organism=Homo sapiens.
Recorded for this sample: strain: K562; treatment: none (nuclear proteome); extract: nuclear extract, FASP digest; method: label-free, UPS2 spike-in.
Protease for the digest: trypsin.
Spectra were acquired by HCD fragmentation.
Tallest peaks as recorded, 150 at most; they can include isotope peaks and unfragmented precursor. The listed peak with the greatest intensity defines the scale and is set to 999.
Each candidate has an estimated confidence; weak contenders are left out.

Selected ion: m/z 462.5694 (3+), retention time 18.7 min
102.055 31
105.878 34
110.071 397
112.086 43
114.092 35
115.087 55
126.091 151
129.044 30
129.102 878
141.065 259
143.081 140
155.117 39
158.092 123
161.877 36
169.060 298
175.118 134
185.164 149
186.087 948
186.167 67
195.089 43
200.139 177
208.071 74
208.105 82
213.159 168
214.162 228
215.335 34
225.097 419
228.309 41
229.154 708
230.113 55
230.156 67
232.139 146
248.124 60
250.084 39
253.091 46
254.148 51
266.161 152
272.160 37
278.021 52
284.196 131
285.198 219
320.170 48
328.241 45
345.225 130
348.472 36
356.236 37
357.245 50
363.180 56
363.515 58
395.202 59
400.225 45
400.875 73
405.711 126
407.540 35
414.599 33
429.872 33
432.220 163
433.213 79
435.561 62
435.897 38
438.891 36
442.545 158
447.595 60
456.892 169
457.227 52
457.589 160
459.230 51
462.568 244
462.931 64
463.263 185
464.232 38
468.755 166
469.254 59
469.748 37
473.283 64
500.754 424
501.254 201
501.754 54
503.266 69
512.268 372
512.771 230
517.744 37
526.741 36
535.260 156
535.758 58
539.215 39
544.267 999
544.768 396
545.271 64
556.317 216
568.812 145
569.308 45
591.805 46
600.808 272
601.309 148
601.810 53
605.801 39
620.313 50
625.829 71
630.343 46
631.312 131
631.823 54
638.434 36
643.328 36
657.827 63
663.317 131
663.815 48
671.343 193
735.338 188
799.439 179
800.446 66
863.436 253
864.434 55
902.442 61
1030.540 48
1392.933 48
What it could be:
* ANISHKDM(+15.99)QLGR [firm, 99%]
PTMs: oxidation on M8 | Precursor mass error: -1.3 ppm | Matched intensity: 54% | Observed mass: 1384.686 Da
Identified fragments:
y9++: 544.267
b2: 186.087
y8++: 500.754
H immonium: 110.071
y9++ isotope: 544.768
y9-CH4SO++: 512.268
b2-NH3: 169.060
y10++: 600.808
y7: 863.436
precursor+++: 462.568
y9-CH4SO++ isotope: 512.771
y5-CH4SO: 556.317
y8++ isotope: 501.254
y6-CH4SO: 671.343
y6: 735.338
y7-CH4SO: 799.439
precursor-NH3+++: 456.892
y8-CH4SO++: 468.755
y7++: 432.220
y9-H2O++: 535.260
y10++ isotope: 601.309
y2: 232.139
y10-CH4SO++: 568.812
y1: 175.118
y3: 345.225
a2: 158.092
y10+++: 400.875
y11-CH4SO++: 625.829
y7-CH4SO isotope: 800.446
y9++ 2nd isotope: 545.271
y4: 473.283
y11++: 657.827
y8-CH4SO++ isotope: 469.254
y9-H2O++ isotope: 535.758
y9+++ isotope: 363.515
y9+++: 363.180
y7 isotope: 864.434
y8++ 2nd isotope: 501.754
y10++ 2nd isotope: 601.810
precursor-NH3+++ isotope: 457.227
y5: 620.313
y10-H2O++: 591.805
y7-CH4SO++: 400.225
y10-CH4SO++ isotope: 569.308
R-NH3 immonium: 112.086
y11+++: 438.891